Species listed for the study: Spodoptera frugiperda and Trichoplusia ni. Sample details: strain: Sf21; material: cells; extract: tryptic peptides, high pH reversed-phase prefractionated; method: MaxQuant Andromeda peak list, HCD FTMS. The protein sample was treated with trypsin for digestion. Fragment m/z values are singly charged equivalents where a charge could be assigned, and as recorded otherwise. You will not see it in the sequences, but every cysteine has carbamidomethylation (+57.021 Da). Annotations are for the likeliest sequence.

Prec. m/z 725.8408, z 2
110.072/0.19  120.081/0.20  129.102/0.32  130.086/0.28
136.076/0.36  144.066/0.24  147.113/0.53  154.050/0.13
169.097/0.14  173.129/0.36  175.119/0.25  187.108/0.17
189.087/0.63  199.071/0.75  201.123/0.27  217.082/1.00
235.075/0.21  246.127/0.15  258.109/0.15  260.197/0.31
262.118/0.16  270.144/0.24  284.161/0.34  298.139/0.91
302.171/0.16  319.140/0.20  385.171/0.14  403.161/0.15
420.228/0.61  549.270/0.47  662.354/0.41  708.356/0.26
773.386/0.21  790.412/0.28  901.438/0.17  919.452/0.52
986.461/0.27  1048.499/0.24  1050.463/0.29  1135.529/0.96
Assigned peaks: {"y(1)-H2O": 129.102, "y(1)-NH3": 130.086, "y(1)": 147.113, "VS-H2O internal": 169.097, "TV-CO internal": 173.129, "VS internal": 187.108, "a(2)": 189.087, "b(2)-H2O": 199.071, "TV internal": 201.123, "b(2)": 217.082, "EQ internal": 258.109, "y(2)": 260.197, "b(3)-H2O": 298.139, "b(4)-H2O": 385.171, "y(3)": 420.228, "y(4)": 549.270, "y(5)": 662.354, "y(6)-NH3": 773.386, "y(6)": 790.412, "y(7)-H2O": 901.438, "y(7)": 919.452, "y(8)": 1048.499, "y(9)": 1135.529}
Assignment: DTVSEEQLECIK (confident)
Chemical formula: C59H99N15O25S
Theoretical neutral mass: 1449.6657 Da
Precursor mass error: +0.9 ppm
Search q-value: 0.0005
Order not fixed by the main ion series: D1-T2